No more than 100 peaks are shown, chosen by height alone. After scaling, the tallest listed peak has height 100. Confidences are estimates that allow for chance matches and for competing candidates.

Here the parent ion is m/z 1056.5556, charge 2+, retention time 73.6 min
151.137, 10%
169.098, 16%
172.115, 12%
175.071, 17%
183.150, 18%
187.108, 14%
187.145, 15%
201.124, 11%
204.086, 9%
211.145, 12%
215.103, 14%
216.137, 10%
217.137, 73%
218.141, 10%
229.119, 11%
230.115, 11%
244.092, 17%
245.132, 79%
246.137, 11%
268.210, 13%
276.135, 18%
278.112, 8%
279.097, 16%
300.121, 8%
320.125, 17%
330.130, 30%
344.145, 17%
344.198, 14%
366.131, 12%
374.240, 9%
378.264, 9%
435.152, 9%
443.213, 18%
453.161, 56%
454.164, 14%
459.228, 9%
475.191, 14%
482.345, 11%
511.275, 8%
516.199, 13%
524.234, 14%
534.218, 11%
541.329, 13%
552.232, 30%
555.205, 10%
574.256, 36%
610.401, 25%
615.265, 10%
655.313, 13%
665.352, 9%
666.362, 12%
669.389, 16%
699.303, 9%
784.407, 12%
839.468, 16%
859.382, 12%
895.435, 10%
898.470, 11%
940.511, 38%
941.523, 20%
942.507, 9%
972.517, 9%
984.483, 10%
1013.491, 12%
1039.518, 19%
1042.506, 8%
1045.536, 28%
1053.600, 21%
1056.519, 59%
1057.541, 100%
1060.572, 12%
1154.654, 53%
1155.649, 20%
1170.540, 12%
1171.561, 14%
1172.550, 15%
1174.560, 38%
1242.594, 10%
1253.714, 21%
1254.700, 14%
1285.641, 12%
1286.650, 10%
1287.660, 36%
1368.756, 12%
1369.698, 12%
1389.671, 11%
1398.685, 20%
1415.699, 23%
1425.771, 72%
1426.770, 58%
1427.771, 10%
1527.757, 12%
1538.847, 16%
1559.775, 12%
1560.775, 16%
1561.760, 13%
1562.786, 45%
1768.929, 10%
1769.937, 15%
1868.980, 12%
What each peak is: 245.13 b2+, 217.14 a2+, 1425.77 y14+, 1426.77 y14+ M+1, 1154.65 y11+, 940.51 y9+, 574.26 b5+, 330.13 VDD internal, 610.40 y6+, 1253.71 y12+, 1053.60 y10+, 1155.65 y11+ M+1, 443.21 LVDD internal, 344.15 DDI internal, 244.09 DGA internal, 1538.85 y15+, 839.47 y8+, 1769.94 y17+ M+1, 344.20 b3+, 268.21 y2+, 1368.76 y13+, 859.38 b8+, 482.35 y4+, 230.12 GAT internal, 246.14 b2+ M+1, 1768.93 y17+, 1427.77 y14+ M+2, 218.14 a2+ M+1, 459.23 b4+
Assignment: MLVDDIGDVTITNDGATILK[+8.0142] 99%
Modified residues: a heavy SILAC label on K20; Elemental formula: C84[13C]6H154N20[15N]2O33S; Calculated mass: 2111.0911 Da; Error: +2.6 ppm; Bonds covered: 14 of 19; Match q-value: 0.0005; Precursor neutral mass: 2111.097 Da; Order taken from the database: M1-L2, N13-D14, G15-A16, T17-I18, L19-K20

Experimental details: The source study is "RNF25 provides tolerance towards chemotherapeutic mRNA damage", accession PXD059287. The analysed material came from Homo sapiens. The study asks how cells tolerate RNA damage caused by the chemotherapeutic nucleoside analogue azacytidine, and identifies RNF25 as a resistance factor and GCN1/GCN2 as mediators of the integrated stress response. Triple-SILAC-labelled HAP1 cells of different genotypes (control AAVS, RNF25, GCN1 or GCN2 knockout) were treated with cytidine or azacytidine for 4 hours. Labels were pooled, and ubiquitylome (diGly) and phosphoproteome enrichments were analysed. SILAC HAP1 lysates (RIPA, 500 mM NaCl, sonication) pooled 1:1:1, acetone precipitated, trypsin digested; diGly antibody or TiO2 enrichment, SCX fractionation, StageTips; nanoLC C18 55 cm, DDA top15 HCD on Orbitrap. Digestion enzyme: trypsin. How were the spectra acquired? On Q Exactive Plus, using HCD.